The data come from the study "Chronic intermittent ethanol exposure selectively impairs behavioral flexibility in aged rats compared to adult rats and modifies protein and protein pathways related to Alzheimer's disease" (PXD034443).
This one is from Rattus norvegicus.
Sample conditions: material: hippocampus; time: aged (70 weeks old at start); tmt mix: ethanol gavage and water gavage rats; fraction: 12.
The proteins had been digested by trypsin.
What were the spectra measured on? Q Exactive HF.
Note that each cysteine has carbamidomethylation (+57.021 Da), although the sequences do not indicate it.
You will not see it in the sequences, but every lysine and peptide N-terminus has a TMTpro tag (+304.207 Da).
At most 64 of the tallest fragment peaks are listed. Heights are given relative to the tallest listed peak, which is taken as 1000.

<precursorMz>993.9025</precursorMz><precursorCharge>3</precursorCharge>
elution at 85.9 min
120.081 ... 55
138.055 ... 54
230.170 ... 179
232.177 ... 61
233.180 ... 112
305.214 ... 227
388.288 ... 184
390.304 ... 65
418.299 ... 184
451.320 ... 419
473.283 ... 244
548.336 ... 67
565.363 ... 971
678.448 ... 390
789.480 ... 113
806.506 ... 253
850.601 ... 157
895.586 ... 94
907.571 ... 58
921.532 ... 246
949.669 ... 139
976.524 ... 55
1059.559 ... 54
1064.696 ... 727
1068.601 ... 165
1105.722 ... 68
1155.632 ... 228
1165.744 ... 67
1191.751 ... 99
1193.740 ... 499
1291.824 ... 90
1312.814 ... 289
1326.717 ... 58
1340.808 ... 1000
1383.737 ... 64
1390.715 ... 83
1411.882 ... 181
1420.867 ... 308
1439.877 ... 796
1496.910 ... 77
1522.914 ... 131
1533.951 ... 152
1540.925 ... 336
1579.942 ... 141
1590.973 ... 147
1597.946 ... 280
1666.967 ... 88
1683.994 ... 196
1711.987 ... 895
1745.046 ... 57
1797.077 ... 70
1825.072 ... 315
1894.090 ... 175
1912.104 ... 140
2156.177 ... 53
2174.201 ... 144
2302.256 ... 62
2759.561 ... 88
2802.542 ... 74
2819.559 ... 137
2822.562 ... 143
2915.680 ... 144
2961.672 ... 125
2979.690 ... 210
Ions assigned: 451.320 = y1 +K, 565.363 = y2 +N, 678.448 = y3 +I, 806.506 = y4 +Q, 921.532 = y5 +D, 1068.601 = y6 +F, 1155.632 = y7 +S, 418.299 = b1 +I, 850.601 = b2 +K, 949.669 = b3 +V, 1064.696 = b4 +D, 1193.740 = b5 +E, 1340.808 = b6 +F, 1439.877 = b7 +V, 1540.925 = b8 +T, 1597.946 = b9 +G, 1711.987 = b10 +N, 1825.072 = b11 +L, 1912.104 = b12 +S, 2174.201 = b14 +FD, 2302.256 = b15 +Q, 548.336 = y2-NH3, 789.480 = y4-NH3, 1522.914 = b8-H2O, 1579.942 = b9-H2O, 1894.090 = b12-H2O, 2156.177 = b14-H2O, 390.304 = a1, 1165.744 = a5, 1312.814 = a6, 1411.882 = a7, 1683.994 = a10, 1797.077 = a11, 2979.690 = prec, 120.081 = immonium F, 305.214 = cleaved tag
Call: IKVDEFVTGNLSFDQINK
Est. probability: 0.99
Alternative assignments: none found
Formula: C117[13C]21H222N26[15N]6O39
Backbone bonds with an ion: 17 of 17
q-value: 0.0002
Stretches of unproven order: none